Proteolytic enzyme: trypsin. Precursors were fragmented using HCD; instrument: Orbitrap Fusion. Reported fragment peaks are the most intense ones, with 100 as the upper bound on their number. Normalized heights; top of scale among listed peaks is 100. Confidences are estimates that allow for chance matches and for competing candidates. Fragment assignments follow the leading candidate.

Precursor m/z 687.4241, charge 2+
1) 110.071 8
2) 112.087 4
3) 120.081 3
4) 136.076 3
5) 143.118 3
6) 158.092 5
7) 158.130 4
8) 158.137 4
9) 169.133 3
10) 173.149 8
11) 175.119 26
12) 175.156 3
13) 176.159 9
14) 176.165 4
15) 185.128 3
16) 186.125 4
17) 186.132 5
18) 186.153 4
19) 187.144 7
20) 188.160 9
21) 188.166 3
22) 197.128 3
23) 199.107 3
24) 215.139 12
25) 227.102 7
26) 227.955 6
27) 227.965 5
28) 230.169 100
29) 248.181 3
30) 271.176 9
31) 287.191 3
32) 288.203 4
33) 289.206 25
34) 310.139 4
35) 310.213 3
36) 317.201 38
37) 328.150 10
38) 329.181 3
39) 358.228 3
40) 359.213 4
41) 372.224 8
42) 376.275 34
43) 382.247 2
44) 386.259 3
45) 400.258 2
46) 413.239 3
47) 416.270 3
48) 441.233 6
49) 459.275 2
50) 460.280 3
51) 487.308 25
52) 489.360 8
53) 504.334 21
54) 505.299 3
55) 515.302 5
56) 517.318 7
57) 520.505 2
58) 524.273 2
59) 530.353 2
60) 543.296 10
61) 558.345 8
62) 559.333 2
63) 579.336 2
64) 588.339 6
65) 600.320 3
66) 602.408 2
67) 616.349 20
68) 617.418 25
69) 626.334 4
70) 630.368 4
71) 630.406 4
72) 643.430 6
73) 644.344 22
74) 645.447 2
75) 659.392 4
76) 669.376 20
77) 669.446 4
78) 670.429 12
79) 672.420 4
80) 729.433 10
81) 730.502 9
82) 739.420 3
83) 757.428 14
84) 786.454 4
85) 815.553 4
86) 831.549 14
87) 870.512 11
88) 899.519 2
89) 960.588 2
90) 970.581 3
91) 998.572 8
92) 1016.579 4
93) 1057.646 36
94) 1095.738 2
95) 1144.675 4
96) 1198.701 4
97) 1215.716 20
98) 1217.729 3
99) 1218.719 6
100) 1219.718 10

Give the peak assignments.
y1	376.275
y2	504.334
y3	617.418
y4	730.502
y5	831.549
y6	960.588
y7	1057.646
b1	317.201
b3	543.296
b4	644.344
b5	757.428
b6	870.512
b7	998.572
y2-NH3	487.308
b4-H2O	626.334
b5-H2O	739.420
a1	289.206
a2	386.259
a3	515.302
a4	616.349
a5	729.433
a7	970.581
internal-PET-H2O	310.139
internal-PET	328.150
internal-PETI	441.233
intact tag	230.169

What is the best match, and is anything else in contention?
(tmt)-SPETILQK(tmt)
Confidence in the match: almost certain, 99%

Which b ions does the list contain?
b1, b3, b4, b5, b6 and b7.

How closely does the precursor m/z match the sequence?
The error is +0.4 ppm relative to the theoretical m/z of 687.4239.